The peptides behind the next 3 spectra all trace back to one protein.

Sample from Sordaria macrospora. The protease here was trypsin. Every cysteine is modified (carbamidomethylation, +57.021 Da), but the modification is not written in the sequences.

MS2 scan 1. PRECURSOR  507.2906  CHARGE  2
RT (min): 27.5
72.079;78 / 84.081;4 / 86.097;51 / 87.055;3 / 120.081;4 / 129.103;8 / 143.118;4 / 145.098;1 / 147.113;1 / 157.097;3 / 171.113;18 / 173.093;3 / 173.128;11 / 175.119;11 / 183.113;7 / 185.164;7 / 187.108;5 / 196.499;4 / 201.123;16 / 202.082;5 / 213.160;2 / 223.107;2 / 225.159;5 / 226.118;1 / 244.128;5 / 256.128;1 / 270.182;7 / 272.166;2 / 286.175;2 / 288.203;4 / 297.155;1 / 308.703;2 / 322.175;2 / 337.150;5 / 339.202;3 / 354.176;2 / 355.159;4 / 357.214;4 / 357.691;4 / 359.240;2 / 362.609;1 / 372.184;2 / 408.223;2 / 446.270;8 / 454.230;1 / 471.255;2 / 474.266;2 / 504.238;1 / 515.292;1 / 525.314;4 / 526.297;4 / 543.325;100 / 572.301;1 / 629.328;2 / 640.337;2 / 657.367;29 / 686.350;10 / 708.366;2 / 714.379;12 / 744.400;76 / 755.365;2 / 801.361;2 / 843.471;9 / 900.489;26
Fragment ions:
mz,ion
175.119,y1+ +R
288.203,y2+ +L
359.240,y3+ +A
446.270,y4+ +S
543.325,y5+ +P
272.166,y5++
657.367,y6+ +N
744.400,y7+ +S
843.471,y8+ +V
900.489,y9+ +G
171.113,b2+ +LG
270.182,b3+ +V
357.214,b4+ +S
471.255,b5+ +N
525.314,y5-H2O+
526.297,y5-NH3+
640.337,y6-NH3+
339.202,b4-H2O+
454.230,b5-NH3+
708.366,b8-H2O+
143.118,a2+
129.103,internal GV-CO
157.097,internal GV
187.108,internal VS
202.082,internal SN
226.118,internal GVS-H2O
244.128,internal GVS
256.128,internal PSA
72.079,immonium V
86.097,immonium L/I
87.055,immonium N
Likeliest peptide: LGVSNPSALR, 0.99

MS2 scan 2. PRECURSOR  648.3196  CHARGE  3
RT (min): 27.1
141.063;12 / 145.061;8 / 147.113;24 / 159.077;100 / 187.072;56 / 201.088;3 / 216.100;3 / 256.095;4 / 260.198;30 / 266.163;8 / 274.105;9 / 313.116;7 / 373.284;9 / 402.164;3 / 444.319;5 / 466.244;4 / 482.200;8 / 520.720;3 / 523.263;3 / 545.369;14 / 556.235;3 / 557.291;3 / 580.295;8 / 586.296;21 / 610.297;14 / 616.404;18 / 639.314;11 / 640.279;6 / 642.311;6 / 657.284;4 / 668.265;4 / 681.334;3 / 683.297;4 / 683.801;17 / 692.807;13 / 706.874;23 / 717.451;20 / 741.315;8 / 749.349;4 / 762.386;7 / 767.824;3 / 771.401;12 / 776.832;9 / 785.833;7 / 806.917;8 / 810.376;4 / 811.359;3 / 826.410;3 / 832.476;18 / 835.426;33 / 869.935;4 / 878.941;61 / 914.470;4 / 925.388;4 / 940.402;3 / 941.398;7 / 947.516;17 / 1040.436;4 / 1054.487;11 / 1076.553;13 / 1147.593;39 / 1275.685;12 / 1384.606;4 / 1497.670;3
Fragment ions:
mz,ion
147.113,y1+ +K
260.198,y2+ +L
373.284,y3+ +I
444.319,y4+ +A
545.369,y5+ +T
616.404,y6+ +A
717.451,y7+ +T
832.476,y8+ +D
947.516,y9+ +D
1076.553,y10+ +E
1147.593,y11+ +A
1275.685,y12+ +K
706.874,y13++ +H
771.401,y14++ +E
806.917,y15++ +A
835.426,y16++ +G
557.291,y16+++
878.941,y17++ +S
586.296,y17+++
914.470,y18++ +A
187.072,b2+ +DA
274.105,b3+ +S
402.164,b5+ +GA
668.265,b7+ +EH
556.235,b11++
785.833,b16++
762.386,y14-H2O++
826.410,y16-H2O++
869.935,y17-H2O++
256.095,b3-H2O+
313.116,b4-H2O+
741.315,b15-H2O++
776.832,b16-H2O++
159.077,a2+
642.311,parent-H2O+++
145.061,internal SG
201.088,internal AE
216.100,internal ASG
266.163,internal HK
466.244,internal AEHK
Likeliest peptide: DASGAEHKAEDDTATAILK, 0.99

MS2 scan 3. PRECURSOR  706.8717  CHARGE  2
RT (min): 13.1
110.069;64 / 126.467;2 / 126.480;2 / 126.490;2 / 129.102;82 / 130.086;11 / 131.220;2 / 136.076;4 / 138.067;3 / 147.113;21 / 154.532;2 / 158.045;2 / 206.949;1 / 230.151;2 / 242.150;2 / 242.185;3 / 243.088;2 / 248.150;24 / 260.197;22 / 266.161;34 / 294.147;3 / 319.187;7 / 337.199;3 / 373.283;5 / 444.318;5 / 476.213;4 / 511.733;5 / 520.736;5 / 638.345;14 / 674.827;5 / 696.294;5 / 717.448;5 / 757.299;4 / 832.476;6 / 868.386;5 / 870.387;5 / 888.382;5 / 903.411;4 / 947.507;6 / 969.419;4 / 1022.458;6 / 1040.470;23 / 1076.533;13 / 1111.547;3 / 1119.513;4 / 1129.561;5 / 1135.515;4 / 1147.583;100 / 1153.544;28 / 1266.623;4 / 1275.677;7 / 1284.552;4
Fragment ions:
mz,ion
147.113,y1+ +K
260.197,y2+ +L
373.283,y3+ +I
444.318,y4+ +A
717.448,y7+ +TAT
832.476,y8+ +D
947.507,y9+ +D
1076.533,y10+ +E
1147.583,y11+ +A
1275.677,y12+ +K
638.345,y12++
266.161,b2+ +HK
337.199,b3+ +A
696.294,b6+ +EDD
868.386,b8+ +TA
969.419,b9+ +T
1040.470,b10+ +A
520.736,b10++
1153.544,b11+ +I
1266.623,b12+ +L
129.102,y1-H2O+
130.086,y1-NH3+
242.185,y2-H2O+
1129.561,y11-H2O+
248.150,b2-H2O+
319.187,b3-H2O+
476.213,b9-H2O++
1022.458,b10-H2O+
511.733,b10-H2O++
110.069,immonium H
Likeliest peptide: HKAEDDTATAILK, 0.99

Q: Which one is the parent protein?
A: CDC48 protein (SMACR_00109, A0A8S8ZNS3).

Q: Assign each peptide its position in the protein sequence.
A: DASGAEHKAEDDTATAILK (20-38), HKAEDDTATAILK (26-38), LGVSNPSALR (476-485).

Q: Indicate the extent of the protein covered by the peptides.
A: Of 824 residues, they cover 29 (4%).